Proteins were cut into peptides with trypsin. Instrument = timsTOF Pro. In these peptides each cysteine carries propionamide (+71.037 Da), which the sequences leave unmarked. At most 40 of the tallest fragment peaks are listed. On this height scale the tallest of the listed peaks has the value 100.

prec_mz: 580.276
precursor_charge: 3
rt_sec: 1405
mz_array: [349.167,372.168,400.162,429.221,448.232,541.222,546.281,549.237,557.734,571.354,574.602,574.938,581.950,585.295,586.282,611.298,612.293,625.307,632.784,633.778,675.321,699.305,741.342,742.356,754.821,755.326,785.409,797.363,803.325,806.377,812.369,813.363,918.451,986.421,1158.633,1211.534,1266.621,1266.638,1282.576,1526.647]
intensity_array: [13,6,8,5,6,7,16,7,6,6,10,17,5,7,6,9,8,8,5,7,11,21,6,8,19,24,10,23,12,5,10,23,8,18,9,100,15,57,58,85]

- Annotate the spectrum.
  546.281: y4; 675.321: y5 +E; 812.369: y6 +H; 986.421: y7 +C; 1211.534: y9 +PQ; 1282.576: y10 +A; 699.305: y11 2+ +D; 1526.647: y12 +E; 813.363: y13 2+ +V; 625.307: b6; 549.237: y8-NH3 2+; 632.784: y10-H2O 2+; 754.821: y12-H2O 2+; 755.326: y12-NH3 2+; 574.602: precursor-NH3 3+; 372.168: HFS internal; 803.325: PQCHEH internal; 574.938: precursor-NH3 3+ M+1

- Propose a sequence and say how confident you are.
  LVEDAPQCHEHFSR (confidence 99%)

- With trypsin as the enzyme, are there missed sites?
  The peptide contains none.

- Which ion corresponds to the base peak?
  The peak at m/z 1211.534 is y9: the last 9 residues (PQCHEHFSR), charge 1+.

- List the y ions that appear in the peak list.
  y4, y5, y6, y7, y9, y10, y11, y12 and y13.